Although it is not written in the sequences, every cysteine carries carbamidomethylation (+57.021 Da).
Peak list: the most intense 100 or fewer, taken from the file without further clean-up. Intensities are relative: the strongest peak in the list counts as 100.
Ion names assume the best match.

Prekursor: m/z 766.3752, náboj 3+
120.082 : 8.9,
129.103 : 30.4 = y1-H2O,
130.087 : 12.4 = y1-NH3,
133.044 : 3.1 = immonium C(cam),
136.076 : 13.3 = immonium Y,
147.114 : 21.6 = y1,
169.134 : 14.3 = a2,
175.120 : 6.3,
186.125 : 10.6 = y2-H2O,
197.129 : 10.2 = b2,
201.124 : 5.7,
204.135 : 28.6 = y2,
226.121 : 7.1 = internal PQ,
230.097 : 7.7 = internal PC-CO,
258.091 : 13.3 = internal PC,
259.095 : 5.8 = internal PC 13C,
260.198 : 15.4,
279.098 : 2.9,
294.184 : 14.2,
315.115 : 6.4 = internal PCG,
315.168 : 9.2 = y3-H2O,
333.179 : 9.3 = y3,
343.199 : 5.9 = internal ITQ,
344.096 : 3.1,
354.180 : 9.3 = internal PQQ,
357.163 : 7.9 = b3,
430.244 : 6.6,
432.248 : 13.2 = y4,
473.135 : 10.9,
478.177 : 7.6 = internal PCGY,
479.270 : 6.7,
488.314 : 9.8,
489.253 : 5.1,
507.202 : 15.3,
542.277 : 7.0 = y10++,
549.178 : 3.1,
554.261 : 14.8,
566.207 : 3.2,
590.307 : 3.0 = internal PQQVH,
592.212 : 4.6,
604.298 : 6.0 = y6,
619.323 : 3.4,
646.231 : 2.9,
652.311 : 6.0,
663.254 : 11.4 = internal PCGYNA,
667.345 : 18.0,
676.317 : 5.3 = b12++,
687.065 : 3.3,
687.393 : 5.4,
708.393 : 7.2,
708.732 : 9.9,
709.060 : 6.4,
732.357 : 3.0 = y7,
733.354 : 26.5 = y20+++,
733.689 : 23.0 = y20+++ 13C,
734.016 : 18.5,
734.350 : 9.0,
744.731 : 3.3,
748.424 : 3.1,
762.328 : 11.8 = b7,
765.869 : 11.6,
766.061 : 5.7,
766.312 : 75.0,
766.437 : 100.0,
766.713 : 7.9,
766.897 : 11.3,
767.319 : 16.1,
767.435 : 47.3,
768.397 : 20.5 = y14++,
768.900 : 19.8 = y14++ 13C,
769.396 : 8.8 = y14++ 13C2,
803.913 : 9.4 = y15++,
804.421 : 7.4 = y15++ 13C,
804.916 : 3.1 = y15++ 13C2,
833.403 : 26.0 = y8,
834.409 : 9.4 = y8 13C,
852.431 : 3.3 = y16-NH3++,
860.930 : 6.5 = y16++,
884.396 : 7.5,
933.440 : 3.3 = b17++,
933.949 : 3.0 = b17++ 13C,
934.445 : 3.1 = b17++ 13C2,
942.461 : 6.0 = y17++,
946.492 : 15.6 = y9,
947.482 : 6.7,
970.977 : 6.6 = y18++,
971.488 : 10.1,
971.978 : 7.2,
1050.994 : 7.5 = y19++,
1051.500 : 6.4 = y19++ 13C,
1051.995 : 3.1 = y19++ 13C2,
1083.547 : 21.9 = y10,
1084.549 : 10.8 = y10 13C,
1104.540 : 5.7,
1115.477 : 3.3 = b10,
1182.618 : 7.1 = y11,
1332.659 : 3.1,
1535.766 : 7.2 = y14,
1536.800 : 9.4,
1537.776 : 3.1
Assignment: VPCGYNAPQQVHITQGDVEGK (99%)
Mods: only the fixed ones
Theoretical neutral mass: 2296.0906 Da
Precursor error: +5.7 ppm
Share of listed intensity explained: 50%

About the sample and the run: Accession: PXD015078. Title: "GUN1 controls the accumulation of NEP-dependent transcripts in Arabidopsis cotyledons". The biological source of the sample is Arabidopsis thaliana. Recorded for this sample: strain: Col-0; genotype: wild type; material: seedlings (cotyledons); treatment: lincomycin; time: 6 days after sowing; extract: soluble protein fraction. The enzyme used for digestion was trypsin. Instrument = Q Exactive.